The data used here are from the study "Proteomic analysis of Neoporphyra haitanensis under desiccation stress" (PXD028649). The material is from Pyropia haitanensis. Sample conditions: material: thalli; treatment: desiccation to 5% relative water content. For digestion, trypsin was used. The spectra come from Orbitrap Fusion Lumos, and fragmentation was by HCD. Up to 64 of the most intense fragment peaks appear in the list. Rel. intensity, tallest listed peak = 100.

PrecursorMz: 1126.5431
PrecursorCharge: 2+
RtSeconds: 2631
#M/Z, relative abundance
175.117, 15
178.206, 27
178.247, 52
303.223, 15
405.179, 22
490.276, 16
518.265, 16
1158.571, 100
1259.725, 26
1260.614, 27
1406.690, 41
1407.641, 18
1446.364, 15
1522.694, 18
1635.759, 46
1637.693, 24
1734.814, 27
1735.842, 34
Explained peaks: 175.12 (y1); 405.18 (b4); 518.27 (b5); 1158.57 (y9); 1406.69 (y11); 1635.76 (y13); 1734.81 (y14)
Possible sequences:
  AEFGIVNDFTPEEEEEIKR, 0.90
PTMs: none | Molecular formula: C99H150N24O36 | Explained intensity: 50% | Backbone bonds with an ion: 6 of 18 | Measured neutral mass: 2251.072 Da | Order not shown by the fragments: A1-G4, N7-D8, F9-T10, P11-K18